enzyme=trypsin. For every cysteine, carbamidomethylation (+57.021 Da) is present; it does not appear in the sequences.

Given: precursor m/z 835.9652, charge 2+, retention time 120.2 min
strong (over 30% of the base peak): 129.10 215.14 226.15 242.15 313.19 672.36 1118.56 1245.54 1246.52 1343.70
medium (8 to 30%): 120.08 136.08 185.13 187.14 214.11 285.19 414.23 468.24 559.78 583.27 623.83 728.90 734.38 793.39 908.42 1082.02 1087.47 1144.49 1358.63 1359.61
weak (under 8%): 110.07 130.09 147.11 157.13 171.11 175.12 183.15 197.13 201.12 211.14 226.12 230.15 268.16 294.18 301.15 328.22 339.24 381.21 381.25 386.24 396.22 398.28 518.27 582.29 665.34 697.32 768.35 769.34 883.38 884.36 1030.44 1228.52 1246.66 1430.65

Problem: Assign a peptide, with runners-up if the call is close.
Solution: TLLPKPIDQFASANR
P(correct): 99%
Other possibilities: none

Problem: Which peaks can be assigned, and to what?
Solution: y1+ at 175.12, y5+ at 518.27, y6+ at 665.34, y7+ at 793.39, y8+ at 908.42, y10+ at 1118.56, y10++ at 559.78, y11+ at 1246.66, y11++ at 623.83, y12+ at 1343.70, y12++ at 672.36, y13++ at 728.90, b2+ at 215.14, b3+ at 328.22, b2-H2O+ at 197.13, a2+ at 187.14, internal LPK at 339.24, imm. F at 120.08